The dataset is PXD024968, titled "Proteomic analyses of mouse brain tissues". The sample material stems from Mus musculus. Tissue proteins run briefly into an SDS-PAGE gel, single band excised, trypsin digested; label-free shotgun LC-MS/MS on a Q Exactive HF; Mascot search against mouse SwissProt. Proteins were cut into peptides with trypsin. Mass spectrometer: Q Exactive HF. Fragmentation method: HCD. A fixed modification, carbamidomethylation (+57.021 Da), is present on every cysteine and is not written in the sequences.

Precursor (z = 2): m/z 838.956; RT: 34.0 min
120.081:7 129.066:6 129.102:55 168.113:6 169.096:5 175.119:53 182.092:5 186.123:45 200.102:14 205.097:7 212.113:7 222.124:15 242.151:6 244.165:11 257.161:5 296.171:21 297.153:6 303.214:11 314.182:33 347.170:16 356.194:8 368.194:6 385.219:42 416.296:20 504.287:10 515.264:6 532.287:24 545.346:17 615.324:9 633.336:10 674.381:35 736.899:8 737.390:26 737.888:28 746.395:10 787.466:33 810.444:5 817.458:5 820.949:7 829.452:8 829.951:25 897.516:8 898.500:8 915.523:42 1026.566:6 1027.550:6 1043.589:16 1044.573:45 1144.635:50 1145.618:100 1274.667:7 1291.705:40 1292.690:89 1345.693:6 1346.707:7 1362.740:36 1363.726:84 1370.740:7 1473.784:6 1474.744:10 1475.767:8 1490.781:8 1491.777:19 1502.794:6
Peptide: GKQAFTQ(deam)QIEELKR 98%
PTMs: deamidation on Q7
Bonds covered: 13 of 13
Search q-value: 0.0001
Observed mass: 1675.897 Da
Order taken from the database: none
Explained peaks: y9 (1145.618), y10 (1292.690), y11 (1363.726), y1 (175.119), b2 (186.123), y8 (1044.573), y7 (915.523), b4 (385.219), y5 (674.381), y6 (787.466), b3 (314.182), y12-NH3++ (737.888), y12-H2O++ (737.390), parent-H2O++ (829.951), b5 (532.287), b3-H2O (296.171), y3 (416.296), y12 (1491.777), y4 (545.346), internal QAF (347.170), internal QA (200.102), y2 (303.214), y12++ (746.395), y12-NH3 (1474.744), b6 (633.336), b6-H2O (615.324), y7-H2O (897.516), y7-NH3 (898.500), Imm-F (120.081), y10-H2O (1274.667), y11-NH3 (1346.707), y12-H2O (1473.784), y8-NH3 (1027.550), b2-H2O (168.113), b4-NH3 (368.194), b13 (1502.794), b3-NH3 (297.153), y11-H2O (1345.693), b5-NH3 (515.264), internal QI (242.151), y8-H2O (1026.566), y13++ (810.444), internal KQ (257.161), b2-NH3 (169.096)